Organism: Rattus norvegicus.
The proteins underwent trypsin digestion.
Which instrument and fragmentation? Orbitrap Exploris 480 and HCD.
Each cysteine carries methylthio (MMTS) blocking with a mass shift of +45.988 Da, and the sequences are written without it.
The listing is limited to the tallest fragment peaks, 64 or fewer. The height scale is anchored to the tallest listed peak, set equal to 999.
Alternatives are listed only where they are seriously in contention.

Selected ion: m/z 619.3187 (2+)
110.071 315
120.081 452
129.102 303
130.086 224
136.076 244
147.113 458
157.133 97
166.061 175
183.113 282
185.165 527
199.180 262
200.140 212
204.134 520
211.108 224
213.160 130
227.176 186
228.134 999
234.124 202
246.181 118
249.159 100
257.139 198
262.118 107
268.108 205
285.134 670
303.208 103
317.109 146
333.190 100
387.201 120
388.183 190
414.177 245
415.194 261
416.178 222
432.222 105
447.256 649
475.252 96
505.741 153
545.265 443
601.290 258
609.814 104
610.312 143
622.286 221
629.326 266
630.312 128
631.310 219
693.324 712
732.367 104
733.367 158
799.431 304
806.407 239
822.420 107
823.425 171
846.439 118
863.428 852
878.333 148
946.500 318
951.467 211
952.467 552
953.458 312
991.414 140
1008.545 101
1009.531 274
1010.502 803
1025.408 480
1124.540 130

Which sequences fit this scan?
LNFGLAM(ox)EQAK (firm, 99%)

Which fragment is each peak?
120.08: F immonium | 129.10: y1-H2O+ | 130.09: y1-NH3+ | 147.11: y1+ | 200.14: a2+ | 211.11: b2-NH3+ | 228.13: b2+ | 415.19: b4-NH3+ | 432.22: b4+ | 475.25: y4+ | 610.31: precursor-H2O++ | 622.29: y5+ | 629.33: y6-CH4SO+ | 693.32: y6+ | 799.43: y8-CH4SO+ | 806.41: y7+ | 863.43: y8+ | 946.50: y9-CH4SO+ | 1010.50: y9+ | 1124.54: y10+

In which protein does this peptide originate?
Triokinase/FMN cyclase (Tkfc, Q4KLZ6), residues 116 to 126.

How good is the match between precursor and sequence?
Error in ppm: +4.5 (calculated m/z 619.3159).